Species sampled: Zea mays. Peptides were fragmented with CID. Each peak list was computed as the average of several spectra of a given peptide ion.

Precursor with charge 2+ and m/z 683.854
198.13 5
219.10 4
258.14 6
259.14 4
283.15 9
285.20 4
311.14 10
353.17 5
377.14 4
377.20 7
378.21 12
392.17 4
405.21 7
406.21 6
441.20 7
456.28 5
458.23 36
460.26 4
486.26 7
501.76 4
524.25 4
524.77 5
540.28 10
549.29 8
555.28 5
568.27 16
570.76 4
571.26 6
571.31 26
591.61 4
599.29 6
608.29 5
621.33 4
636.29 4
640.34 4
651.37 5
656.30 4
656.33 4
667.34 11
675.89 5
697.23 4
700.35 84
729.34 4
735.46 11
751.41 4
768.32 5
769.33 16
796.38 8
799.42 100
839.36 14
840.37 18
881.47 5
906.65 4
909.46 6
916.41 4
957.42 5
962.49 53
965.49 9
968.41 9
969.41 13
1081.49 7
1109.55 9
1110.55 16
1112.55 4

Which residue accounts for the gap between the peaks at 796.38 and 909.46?
A residue mass of 113.08, that of leucine or isoleucine (L/I), matches the observed gap of 113.08.

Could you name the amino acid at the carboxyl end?
Arginine, symbol R.

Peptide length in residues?
A total of 12 residues.

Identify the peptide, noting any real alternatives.
#1 SGLFYVELPEGR | very strong, 99%

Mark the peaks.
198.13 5 ?
219.10 4 ?
258.14 6 b3+
259.14 4 ?
283.15 9 ?
285.20 4 ?
311.14 10 internal FY
353.17 5 ?
377.14 4 ?
377.20 7 ?
378.21 12 ?
392.17 4 ?
405.21 7 b4+
406.21 6 ?
441.20 7 y4-NH3+
456.28 5 ?
458.23 36 y4+
460.26 4 ?
486.26 7 ?
501.76 4 ?
524.25 4 ?
524.77 5 ?
540.28 10 a5+
549.29 8 ?
555.28 5 y9++
568.27 16 b5+
570.76 4 ?
571.26 6 ?
571.31 26 y5+
591.61 4 ?
599.29 6 ?
608.29 5 ?
621.33 4 ?
636.29 4 ?
640.34 4 ?
651.37 5 ?
656.30 4 ?
656.33 4 ?
667.34 11 b6+
675.89 5 ?
697.23 4 ?
700.35 84 y6+
729.34 4 ?
735.46 11 ?
751.41 4 ?
768.32 5 ?
769.33 16 ?
796.38 8 b7+
799.42 100 y7+
839.36 14 ?
840.37 18 ?
881.47 5 a8+
906.65 4 ?
909.46 6 b8+
916.41 4 ?
957.42 5 ?
962.49 53 y8+
965.49 9 ?
968.41 9 ?
969.41 13 ?
1081.49 7 ?
1109.55 9 y9+
1110.55 16 ?
1112.55 4 ?

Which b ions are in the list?
b3, b4, b5, b6, b7 and b8.